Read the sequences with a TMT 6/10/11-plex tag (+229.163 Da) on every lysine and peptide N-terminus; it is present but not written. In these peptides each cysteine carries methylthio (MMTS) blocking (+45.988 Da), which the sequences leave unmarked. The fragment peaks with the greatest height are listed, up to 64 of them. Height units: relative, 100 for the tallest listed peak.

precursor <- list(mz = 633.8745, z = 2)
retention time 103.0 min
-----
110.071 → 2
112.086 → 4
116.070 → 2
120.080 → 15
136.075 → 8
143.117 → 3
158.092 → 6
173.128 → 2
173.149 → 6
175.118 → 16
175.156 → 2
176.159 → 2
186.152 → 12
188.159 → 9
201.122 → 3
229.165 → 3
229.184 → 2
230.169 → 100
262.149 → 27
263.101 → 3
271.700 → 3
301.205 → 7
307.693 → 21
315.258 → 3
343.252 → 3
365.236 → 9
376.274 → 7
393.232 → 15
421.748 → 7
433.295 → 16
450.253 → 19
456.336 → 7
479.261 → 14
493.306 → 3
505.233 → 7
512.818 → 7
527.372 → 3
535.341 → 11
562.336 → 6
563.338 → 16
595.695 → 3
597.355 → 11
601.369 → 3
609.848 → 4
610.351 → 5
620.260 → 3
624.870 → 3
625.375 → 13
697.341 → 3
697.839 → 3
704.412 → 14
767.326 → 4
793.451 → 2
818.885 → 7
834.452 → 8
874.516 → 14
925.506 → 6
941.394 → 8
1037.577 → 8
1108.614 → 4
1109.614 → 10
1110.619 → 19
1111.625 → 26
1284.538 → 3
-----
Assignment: YGLAAEGK, 0.99
Modifications: only the fixed ones
Molecular formula: C52[13C]8H97N11[15N]2O16
Theoretical neutral mass: 1265.7385 Da
Error: -3.2 ppm
Matched intensity: 41%
Bonds covered: 6 of 7
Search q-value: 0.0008
Fragment assignments: 136.075 is immonium Y; 230.169 is cleaved tag; 365.236 is a1; 376.274 is y1; 393.232 is b1; 433.295 is y2; 450.253 is b2; 535.341 is a3; 562.336 is y3; 563.338 is b3; 624.870 is p-H2O++; 704.412 is y5; 834.452 is b6; 874.516 is y7
Apparently also in the isolation window: RLDVEDSSFDQDSR, charge 3, m/z 633.31; its peaks: 175.118 is y1; 262.149 is y2; 505.233 is y4; 620.260 is y5; 767.326 is y6; 941.394 is y8

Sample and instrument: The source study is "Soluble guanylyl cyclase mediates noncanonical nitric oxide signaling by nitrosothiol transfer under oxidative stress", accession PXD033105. The study covers Mus musculus and Rattus norvegicus. Protease: trypsin. Instrument used: Q Exactive HF.